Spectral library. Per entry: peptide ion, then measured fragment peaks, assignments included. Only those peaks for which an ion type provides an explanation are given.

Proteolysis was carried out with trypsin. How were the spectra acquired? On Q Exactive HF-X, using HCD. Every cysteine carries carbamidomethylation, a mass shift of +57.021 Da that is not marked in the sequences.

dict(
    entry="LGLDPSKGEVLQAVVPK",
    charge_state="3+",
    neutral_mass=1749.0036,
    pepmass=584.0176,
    peaks={
    101.073: (6, "imm. Q"),
    129.104: (44, "y1-H2O"),
    130.088: (11, "y1-NH3"),
    143.120: (13, "a2"),
    147.115: (28, "y1"),
    171.115: (27, "b2"),
    226.158: (16, "y2-H2O"),
    244.169: (100, "y2"),
    284.201: (10, "b3"),
    299.176: (10, "int(QAV)"),
    313.191: (14, "int(PSK)"),
    343.239: (17, "y3"),
    399.228: (17, "b4"),
    513.349: (16, "y5"),
    598.325: (18, "int(PSKGEV)"),
    624.380: (10, "y6-NH3"),
    641.406: (17, "y6"),
    676.415: (40, "y13^2"),
    711.418: (6, "b7"),
    733.929: (9, "y14^2"),
    754.497: (9, "y7"),
    790.466: (6, "y15^2"),
    818.980: (19, "y16^2"),
    897.478: (13, "b9"),
    996.548: (15, "b10"),
    1039.627: (13, "y10")
}
)
Confidence: firm

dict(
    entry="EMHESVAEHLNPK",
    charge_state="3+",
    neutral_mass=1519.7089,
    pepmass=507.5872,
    peaks={
    102.057: (15, "a1"),
    104.054: (6, "imm. M"),
    110.073: (82, "imm. H"),
    129.104: (100, "y1-H2O"),
    130.088: (22, "y1-NH3"),
    147.115: (37, "y1"),
    226.158: (9, "y2-H2O"),
    233.099: (20, "a2"),
    244.169: (44, "y2"),
    304.684: (27, "y5^2"),
    341.185: (5, "y3-NH3"),
    358.212: (15, "y3"),
    360.203: (5, "y6-H2O^2"),
    365.197: (9, "int(HLN)"),
    380.145: (15, "b3-H2O"),
    398.156: (12, "b3"),
    404.725: (13, "y7^2"),
    420.889: (46, "y11^3"),
    464.569: (8, "y12^3"),
    471.299: (20, "y4"),
    497.776: (11, "y9^2"),
    501.581: (51, "precursor-H2O^3"),
    516.720: (15, "b9-H2O^2"),
    525.730: (6, "b9^2"),
    553.294: (8, "y10-H2O^2"),
    562.297: (7, "y10^2"),
    596.222: (14, "b5-H2O"),
    608.362: (21, "y5"),
    614.229: (6, "b5"),
    630.285: (15, "b11-H2O^2"),
    630.829: (20, "y11^2"),
    639.289: (6, "b11^2"),
    695.291: (9, "b6-H2O"),
    713.301: (5, "b6"),
    737.411: (11, "y6"),
    766.333: (8, "b7-H2O"),
    784.340: (6, "b7"),
    808.445: (16, "y7"),
    895.380: (6, "b8-H2O"),
    994.545: (5, "y9")
}
)
Confidence: good

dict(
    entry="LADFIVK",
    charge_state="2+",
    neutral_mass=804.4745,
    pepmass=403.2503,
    peaks={
    120.083: (36, "imm. F"),
    129.104: (31, "y1-H2O"),
    130.088: (22, "y1-NH3"),
    147.115: (35, "y1"),
    157.136: (77, "a2"),
    185.131: (33, "b2"),
    185.168: (3, "int(IV-CO)"),
    213.163: (3, "int(IV)"),
    228.174: (6, "y2-H2O"),
    233.168: (12, "int(FI-CO)"),
    235.111: (7, "int(DF-CO)"),
    246.185: (52, "y2"),
    261.164: (9, "int(FI)"),
    263.106: (29, "int(DF)"),
    300.159: (7, "b3"),
    334.144: (40, "int(ADF)"),
    359.270: (13, "y3"),
    360.231: (2, "int(FIV)"),
    376.192: (37, "int(DFI)"),
    419.235: (14, "a4"),
    447.229: (31, "b4"),
    475.265: (4, "int(DFIV)"),
    506.341: (28, "y4"),
    621.369: (63, "y5"),
    674.394: (2, "y6-H2O"),
    692.408: (100, "y6")
}
)
Confidence: firm

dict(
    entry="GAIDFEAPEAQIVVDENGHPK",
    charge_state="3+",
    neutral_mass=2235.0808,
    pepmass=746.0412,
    peaks={
    101.073: (18, "a2"),
    110.073: (10, "imm. H"),
    120.083: (27, "imm. F"),
    129.068: (17, "b2"),
    129.104: (22, "y1-H2O"),
    130.088: (12, "y1-NH3"),
    147.115: (24, "y1"),
    242.153: (31, "b3"),
    244.169: (35, "y2"),
    298.143: (35, "int(EAP)"),
    300.157: (9, "int(AID)"),
    348.158: (8, "int(FEA)"),
    357.182: (22, "b4"),
    392.151: (30, "int(DFE)"),
    426.204: (41, "int(PEAQ)"),
    463.188: (14, "int(DFEA)"),
    539.294: (22, "int(PEAQI)"),
    552.293: (11, "y5"),
    638.360: (12, "int(PEAQIV)"),
    681.340: (18, "y6"),
    766.899: (100, "y14^2"),
    796.368: (40, "y7"),
    802.417: (42, "y15^2"),
    895.440: (57, "y8"),
    994.509: (77, "y9"),
    1107.595: (35, "y10"),
    1235.658: (17, "y11"),
    1306.695: (15, "y12"),
    1532.796: (23, "y14")
}
)
Confidence: good